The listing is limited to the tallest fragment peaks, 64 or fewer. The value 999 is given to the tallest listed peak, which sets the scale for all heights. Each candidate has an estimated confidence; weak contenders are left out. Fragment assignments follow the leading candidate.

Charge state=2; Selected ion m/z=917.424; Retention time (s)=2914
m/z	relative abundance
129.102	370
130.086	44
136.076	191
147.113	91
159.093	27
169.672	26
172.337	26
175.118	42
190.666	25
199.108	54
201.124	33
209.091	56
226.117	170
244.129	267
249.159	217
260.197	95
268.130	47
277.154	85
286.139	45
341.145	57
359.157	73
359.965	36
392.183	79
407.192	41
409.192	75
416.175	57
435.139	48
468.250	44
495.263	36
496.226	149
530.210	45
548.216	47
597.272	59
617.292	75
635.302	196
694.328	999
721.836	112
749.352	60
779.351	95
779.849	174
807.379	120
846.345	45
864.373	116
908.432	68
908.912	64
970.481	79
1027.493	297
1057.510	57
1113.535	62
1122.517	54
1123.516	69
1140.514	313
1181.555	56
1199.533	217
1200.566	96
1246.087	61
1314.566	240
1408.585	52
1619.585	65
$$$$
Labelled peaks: [(147.113, "y1 +K"), (260.197, "y2 +L"), (409.192, "y3 +C[+45.9877]"), (496.226, "y4 +S"), (597.272, "y5 +T"), (694.328, "y6 +P"), (970.481, "y8 +YI"), (1027.493, "y9 +G"), (1199.533, "y11 +GN[+0.9840]"), (1314.566, "y12 +D"), (721.836, "y13^2+ +K"), (779.351, "y14^2+ +D"), (277.154, "b2 +LY"), (392.183, "b3 +D"), (635.302, "b5 +KD"), (864.373, "b8 +GN[+0.9840]G"), (1140.514, "b10 +YI"), (129.102, "y1-H2O"), (130.086, "y1-NH3"), (617.292, "b5-H2O"), (1122.517, "b10-H2O"), (249.159, "a2"), (908.432, "p-H2O^2+"), (908.912, "p-NH3^2+"), (199.108, "int PT"), (244.129, "int DK"), (268.130, "int PTS-H2O"), (286.139, "int PTS"), (359.157, "int DKD"), (407.192, "int YDK"), (416.175, "int DKDG"), (435.139, "int PTSC[+45.9877]"), (548.216, "int PTSC[+45.9877]L"), (136.076, "imm(Y)"), (779.849, "y14^2+ M+1"), (1123.516, "b10-H2O M+1")]
Putative peptide: LYDKDGN[+0.9840]GYIPTSC[+45.9877]LK 0.95
Theoretical neutral mass: 1832.8325 Da; Matched intensity: 80%; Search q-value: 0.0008; Precursor neutral mass: 1832.833 Da; Order not shown by the fragments: L1-Y2, G6-N7, Y9-I10

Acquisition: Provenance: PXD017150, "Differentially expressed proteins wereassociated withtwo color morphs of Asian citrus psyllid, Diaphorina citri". The sample was obtained from Diaphorina citri. The study compares protein profiles of blue and non-blue (gray and yellow) color morphs of the Asian citrus psyllid, which differ in flight capacity and in how efficiently they transmit the Huanglongbing-associated bacterium. It also asks how infection with that bacterium changes the abundance of immunity-related proteins in each morph. Cleaved with trypsin. The experiment used Q Exactive as its mass spectrometer.